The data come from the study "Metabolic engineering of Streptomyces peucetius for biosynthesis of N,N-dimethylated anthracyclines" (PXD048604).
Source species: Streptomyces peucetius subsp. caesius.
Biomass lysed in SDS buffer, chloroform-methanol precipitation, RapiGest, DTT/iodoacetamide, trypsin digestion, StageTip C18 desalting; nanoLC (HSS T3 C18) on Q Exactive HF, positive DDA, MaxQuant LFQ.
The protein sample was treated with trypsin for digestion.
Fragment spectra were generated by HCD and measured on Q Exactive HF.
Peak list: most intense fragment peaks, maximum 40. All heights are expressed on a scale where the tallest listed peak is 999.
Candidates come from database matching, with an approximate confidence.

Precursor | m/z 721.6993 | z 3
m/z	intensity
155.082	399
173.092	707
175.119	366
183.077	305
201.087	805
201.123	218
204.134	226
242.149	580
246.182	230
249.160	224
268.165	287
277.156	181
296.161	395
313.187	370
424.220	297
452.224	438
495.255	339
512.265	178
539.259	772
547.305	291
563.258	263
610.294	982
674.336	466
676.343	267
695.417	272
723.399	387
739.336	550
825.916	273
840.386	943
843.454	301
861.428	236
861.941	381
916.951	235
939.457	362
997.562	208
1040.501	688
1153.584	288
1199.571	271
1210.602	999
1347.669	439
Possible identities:
1) EALQAFGVHGLTVTEASGYGR (prob. 99%)
Mass error: +0.2 ppm
Cleavages seen: 14 of 20
Observed mass: 2162.076 Da
Order not shown by the fragments: E1-A2, L3-Q4, F6-V8, G18-G20
Labelled peaks:
y12: 1210.602
y6: 610.294
y8: 840.386
b2: 201.087
y5: 539.259
a2: 173.092
y10: 1040.501
int. LQ: 242.149
y7: 739.336
y13(2+): 674.336
y13: 1347.669
y4: 452.224
b3-18: 296.161
int. ALQ: 313.187
y1: 175.119
y9: 939.457
b5-18: 495.255
b2-18: 183.077
b4-18: 424.220
y11: 1153.584
y16(2+): 825.916
y17(2+): 861.428
y18-17(2+): 916.951
int. TV: 201.123